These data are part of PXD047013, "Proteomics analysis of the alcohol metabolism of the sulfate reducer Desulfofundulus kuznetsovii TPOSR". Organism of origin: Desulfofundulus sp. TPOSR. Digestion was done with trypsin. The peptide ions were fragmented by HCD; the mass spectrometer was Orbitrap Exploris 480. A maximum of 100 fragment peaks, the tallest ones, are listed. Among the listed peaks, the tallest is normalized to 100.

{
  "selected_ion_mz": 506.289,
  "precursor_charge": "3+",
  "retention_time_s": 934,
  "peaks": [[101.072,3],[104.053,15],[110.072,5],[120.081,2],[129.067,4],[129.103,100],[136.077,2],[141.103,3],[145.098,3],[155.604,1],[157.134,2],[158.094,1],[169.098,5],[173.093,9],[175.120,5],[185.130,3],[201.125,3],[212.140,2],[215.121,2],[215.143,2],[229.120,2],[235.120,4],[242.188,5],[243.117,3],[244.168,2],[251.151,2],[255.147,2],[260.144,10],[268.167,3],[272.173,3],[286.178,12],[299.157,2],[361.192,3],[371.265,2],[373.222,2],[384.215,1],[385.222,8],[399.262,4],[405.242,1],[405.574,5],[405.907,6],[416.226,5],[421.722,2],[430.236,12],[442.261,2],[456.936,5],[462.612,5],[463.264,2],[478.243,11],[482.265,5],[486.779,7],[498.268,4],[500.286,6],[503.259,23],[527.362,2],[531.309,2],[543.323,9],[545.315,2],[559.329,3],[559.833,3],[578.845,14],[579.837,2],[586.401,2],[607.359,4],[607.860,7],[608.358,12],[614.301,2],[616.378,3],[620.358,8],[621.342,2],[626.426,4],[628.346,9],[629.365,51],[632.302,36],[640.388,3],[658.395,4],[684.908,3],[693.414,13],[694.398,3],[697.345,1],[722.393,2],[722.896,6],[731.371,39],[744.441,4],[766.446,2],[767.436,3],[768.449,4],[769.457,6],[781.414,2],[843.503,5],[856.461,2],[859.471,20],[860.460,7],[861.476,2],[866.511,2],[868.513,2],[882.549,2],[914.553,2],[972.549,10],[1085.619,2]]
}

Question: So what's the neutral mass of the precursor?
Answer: 1515.845 Da, i.e. (m/z − 1.00728) × 3.

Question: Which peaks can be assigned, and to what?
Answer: y1 = 175.120 | y2 = 272.173 | y4 = 416.226 | y5 = 503.259 | y6 = 632.302 | y7 = 731.371 | y8 = 859.471 | y8^2 = 430.236 | y9 = 972.549 | y9^2 = 486.779 | y10^2 = 543.323 | y11^2 = 578.845 | y12^2 = 629.365 | y13^2 = 693.414 | y13^3 = 462.612 | b2 = 260.144 | b3 = 361.192 | b5 = 545.315 | b6 = 658.395 | b11^2 = 579.837 | y1-17 = 158.094 | y2-17 = 255.147 | y6-18 = 614.301 | y8-17^2 = 421.722 | y12-18^2 = 620.358 | y13-17^2 = 684.908 | b2-17 = 243.117 | b6-18 = 640.388 | b7-17 = 769.457 | prec-18^3 = 500.286 | TA-28 internal = 145.098 | AL-28 internal = 157.134 | TA internal = 173.093 | AL internal = 185.130 | VE-28 internal = 201.125 | VE internal = 229.120 | LK internal = 242.188 | TAL-18 internal = 268.167 | TAL internal = 286.178 | TALL internal = 399.262 | M immonium = 104.053

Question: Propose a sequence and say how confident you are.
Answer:
1. MKTALLKVESGSPR - 99%